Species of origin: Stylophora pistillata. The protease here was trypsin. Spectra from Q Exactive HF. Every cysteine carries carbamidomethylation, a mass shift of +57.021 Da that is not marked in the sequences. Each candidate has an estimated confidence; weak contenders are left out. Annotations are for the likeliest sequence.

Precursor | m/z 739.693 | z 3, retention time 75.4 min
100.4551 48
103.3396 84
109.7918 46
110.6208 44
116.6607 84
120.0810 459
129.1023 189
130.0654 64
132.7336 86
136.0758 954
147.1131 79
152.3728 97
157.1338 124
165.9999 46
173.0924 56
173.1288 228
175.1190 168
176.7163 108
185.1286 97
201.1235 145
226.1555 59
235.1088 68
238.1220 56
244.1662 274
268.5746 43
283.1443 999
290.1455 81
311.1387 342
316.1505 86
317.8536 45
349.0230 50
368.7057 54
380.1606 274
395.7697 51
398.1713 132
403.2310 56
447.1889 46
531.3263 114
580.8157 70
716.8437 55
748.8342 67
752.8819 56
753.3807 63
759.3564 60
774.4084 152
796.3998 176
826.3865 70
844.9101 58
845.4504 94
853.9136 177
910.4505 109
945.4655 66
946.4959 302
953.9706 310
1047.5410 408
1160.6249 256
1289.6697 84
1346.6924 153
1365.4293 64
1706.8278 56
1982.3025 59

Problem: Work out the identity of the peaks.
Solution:
* 120.0810 = immonium F
* 136.0758 = immonium Y
* 173.0924 = internal-TA
* 173.1288 = internal-SI-CO
* 175.1190 = y(1)
* 201.1235 = internal-SI
* 235.1088 = internal-FS
* 283.1443 = a(2)
* 290.1455 = y(2)
* 311.1387 = b(2)
* 316.1505 = internal-SIN(+0.98)
* 380.1606 = b(3)-H2O
* 398.1713 = b(3)
* 403.2310 = y(3)
* 531.3263 = y(4)
* 580.8157 = y(10)++
* 752.8819 = y(14)++
* 753.3807 = y(14)++ M+1
* 774.4084 = y(6)
* 796.3998 = y(15)++
* 844.9101 = y(16)-H2O++
* 845.4504 = y(7)
* 853.9136 = y(16)++
* 910.4505 = y(17)++
* 945.4655 = y(18)-NH3++
* 946.4959 = y(8)
* 953.9706 = y(18)++
* 1047.5410 = y(9)
* 1160.6249 = y(10)
* 1289.6697 = y(11)
* 1346.6924 = y(12)
* 1706.8278 = y(16)

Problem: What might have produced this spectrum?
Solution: YFSIN(+0.98)SGTGEITTANEKLDR
Estimated confidence: almost certain